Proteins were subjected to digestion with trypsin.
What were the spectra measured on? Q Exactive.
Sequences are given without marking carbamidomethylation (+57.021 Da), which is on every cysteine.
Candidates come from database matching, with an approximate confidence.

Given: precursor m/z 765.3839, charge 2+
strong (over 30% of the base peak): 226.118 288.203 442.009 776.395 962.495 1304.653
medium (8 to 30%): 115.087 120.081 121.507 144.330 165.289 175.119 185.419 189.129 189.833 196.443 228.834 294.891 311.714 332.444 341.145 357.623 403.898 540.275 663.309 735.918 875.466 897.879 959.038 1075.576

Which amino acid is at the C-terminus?
Arginine [R].

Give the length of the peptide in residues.
The peptide is 13 residues long.

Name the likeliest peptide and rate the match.
PQDNLSVIMDEIR
Assignment confidence: 0.99
Also possible: nothing close

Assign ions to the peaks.
y1+ +R 175.119
y2+ +I 288.203
y5+ +MDE 663.309
y6+ +I 776.395
y7+ +V 875.466
y8+ +S 962.495
y9+ +L 1075.576
y11+ +DN 1304.653
b2+ +PQ 226.118
b3+ +D 341.145

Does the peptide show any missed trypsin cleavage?
Count: 0.

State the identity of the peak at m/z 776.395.
m/z 776.395 is labelled y6+, which refers to the last 6 residues (IMDEIR), charge 1+.